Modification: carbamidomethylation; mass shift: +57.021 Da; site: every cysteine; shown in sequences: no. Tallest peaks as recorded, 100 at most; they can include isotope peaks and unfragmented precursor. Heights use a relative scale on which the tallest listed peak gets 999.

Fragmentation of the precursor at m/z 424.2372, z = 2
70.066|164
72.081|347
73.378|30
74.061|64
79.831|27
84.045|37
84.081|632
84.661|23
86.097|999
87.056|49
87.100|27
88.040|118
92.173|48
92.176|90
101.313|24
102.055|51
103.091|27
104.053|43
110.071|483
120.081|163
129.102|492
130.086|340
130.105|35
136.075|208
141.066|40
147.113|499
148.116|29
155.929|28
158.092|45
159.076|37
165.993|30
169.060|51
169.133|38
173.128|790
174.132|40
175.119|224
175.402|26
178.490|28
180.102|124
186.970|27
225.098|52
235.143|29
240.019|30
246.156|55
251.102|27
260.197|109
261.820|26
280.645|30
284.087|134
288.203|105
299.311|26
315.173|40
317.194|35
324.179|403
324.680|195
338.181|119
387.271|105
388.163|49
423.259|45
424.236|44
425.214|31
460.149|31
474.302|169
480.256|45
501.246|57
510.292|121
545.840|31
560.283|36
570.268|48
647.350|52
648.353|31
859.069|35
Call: SLHSYIK, probability 0.90
Formula: C39H62N10O11
Calculated monoisotopic mass: 846.4600 Da
Intensity explained: 66%
Bond coverage: 4 of 6
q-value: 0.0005
From protein: Sigma-E factor regulatory protein RseB (VSAL_I2529, B6EKN3)
Position in protein: 284-290
Residues whose order the peaks leave open: S1-L2, S4-Y5
Assigned peaks: Imm-L/I = 86.097; a2+ = 173.128; Imm-K-NH3 = 84.081; y1+ = 147.113; y1-H2O+ = 129.102; Imm-H = 110.071; y5++ = 324.179; y1-NH3+ = 130.086; Imm-Y = 136.075; y5++ 13C = 324.680; y4+ = 510.292; b3+ = 338.181; y2+ = 260.197; internal LHSY = 501.246; internal HS = 225.098; y5+ = 647.350; internal HSY = 388.163; b5-H2O+ = 570.268; parent++ = 424.236; y5-H2O++ = 315.173; a2+ 13C = 174.132; y1-H2O+ 13C = 130.105; y5+ 13C = 648.353; y1+ 13C = 148.116; internal SY = 251.102; Imm-L/I 13C = 87.100

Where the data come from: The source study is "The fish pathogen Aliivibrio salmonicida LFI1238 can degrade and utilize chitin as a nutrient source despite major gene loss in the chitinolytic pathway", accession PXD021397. The sample comes from Aliivibrio salmonicida LFI1238. Conditions of this sample: strain: LFI1238; medium: minimal medium with 1% beta-chitin as sole carbon source; time: mid-exponential phase. Digestion protease: trypsin. Instrument used: Q Exactive. Fragmentation used: HCD.